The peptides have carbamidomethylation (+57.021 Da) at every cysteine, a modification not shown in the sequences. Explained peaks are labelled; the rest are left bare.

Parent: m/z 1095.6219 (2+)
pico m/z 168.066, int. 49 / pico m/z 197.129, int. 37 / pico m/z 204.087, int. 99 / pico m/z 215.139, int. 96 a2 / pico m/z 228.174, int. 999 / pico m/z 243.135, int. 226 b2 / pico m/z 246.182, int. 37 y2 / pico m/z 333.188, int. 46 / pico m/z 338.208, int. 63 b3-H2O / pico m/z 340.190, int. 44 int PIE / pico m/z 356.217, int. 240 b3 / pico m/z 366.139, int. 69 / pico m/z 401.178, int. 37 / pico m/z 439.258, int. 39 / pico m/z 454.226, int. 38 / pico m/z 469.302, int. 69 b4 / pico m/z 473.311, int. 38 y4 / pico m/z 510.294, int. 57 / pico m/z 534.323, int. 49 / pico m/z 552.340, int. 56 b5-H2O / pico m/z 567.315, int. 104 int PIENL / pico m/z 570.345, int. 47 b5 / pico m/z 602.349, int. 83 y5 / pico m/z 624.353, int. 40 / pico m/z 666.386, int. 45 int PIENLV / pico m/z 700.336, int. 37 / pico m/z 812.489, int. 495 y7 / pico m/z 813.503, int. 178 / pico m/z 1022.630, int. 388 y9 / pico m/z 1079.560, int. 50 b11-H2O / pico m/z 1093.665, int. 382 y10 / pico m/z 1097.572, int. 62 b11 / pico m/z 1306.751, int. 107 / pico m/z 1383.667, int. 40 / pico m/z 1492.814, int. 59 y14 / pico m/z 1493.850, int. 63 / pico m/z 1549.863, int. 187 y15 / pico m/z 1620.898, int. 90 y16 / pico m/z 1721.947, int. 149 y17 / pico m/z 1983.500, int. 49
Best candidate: EILITAGGENVAPIPIENLVK - 99%
Calculated monoisotopic mass: 2189.2307 Da
Share of listed intensity explained: 60%
Protein: long-chain-fatty-acid--CoA ligase (ACSBG2, A0A3Q2H0M2)
Protein's organism: Equus caballus
Observed mass: 2189.229 Da

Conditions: The sample comes from Equus caballus. Recorded for this sample: material: spermatozoa (semen pellet). The peptides result from digestion with trypsin. The instrument was Q Exactive HF, and the fragmentation method was HCD.